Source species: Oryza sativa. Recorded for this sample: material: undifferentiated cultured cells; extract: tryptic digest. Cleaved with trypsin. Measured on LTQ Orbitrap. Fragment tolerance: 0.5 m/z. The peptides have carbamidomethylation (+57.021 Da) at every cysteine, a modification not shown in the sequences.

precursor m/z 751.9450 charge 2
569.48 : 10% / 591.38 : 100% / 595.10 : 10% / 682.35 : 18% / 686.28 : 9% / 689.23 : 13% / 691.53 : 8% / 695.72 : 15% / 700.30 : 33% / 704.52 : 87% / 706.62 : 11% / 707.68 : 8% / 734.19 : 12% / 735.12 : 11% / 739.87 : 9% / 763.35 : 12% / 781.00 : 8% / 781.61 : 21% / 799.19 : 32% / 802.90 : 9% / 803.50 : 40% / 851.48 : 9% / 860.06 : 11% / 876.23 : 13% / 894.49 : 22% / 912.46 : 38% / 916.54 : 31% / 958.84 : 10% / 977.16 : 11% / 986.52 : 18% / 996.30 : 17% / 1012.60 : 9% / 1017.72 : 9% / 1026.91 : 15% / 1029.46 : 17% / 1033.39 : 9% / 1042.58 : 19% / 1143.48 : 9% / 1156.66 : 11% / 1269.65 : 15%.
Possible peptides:
- SSIGELLVIPFLSK (99%)
PTMs: none
Peak assignments: 591.38 = y5; 682.35 = b7-H2O; 686.28 = y6-H2O; 700.30 = b7; 704.52 = y6; 799.19 = b8; 803.50 = y7; 894.49 = b9-H2O; 912.46 = b9; 916.54 = y8; 1012.60 = y9-NH3; 1029.46 = y9; 1156.66 = b11; 1269.65 = b12